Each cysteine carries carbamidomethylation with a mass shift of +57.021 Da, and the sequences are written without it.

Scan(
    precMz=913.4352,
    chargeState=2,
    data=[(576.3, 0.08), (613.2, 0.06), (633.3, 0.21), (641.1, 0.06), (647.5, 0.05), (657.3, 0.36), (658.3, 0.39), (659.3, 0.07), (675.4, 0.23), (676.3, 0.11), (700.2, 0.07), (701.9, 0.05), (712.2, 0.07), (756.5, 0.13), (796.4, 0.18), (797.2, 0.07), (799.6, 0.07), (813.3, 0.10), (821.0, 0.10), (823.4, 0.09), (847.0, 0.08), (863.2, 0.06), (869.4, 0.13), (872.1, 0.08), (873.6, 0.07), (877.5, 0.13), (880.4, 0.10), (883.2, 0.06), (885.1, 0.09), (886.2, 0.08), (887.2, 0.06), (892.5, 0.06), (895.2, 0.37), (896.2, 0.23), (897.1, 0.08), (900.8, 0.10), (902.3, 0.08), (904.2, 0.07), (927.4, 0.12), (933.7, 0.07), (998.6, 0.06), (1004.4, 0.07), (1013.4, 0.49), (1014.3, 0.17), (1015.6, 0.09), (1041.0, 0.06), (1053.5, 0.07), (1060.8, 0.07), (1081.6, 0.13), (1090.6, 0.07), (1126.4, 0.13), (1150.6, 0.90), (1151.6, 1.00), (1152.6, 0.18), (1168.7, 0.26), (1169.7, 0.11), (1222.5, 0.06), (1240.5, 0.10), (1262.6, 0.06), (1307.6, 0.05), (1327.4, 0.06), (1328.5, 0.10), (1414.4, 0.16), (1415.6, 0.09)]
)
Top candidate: LGLQSSNLGCYGGGTWR 0.90
Modifications: only the fixed ones | Precursor error: -1.0 ppm | Intensity explained: 20% | Bond coverage: 7 of 16 | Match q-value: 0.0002 | Protein match: aldehyde dehydrogenase (NAD(+)) (KP509_20G031600, A0A8T2SG27) | Protein positions: 16-32 | Neutral mass: 1824.856 Da | Residues whose order the peaks leave open: L1-Q4, G9-Y11, G14-R17
Explained peaks: 576.3 y5; 633.3 y6; 1013.4 y9; 1126.4 y10; 1240.5 y11; 1414.4 y13; 700.2 b7; 813.3 b8; 1307.6 b13; 1222.5 y11-H2O; 796.4 y7 or b8-NH3; 1014.3 y9 isotope; 1415.6 y13 isotope

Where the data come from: Species sampled: Ceratopteris richardii. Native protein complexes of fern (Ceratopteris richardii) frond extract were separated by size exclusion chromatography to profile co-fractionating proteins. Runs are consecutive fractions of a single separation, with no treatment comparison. Sample details: run type: fraction series; material: frond extract; extract: native extract, size exclusion chromatography. Digestion: trypsin. The mass spectrometer was Orbitrap Fusion. Fragment masses are of low resolution, good to about 0.5 m/z.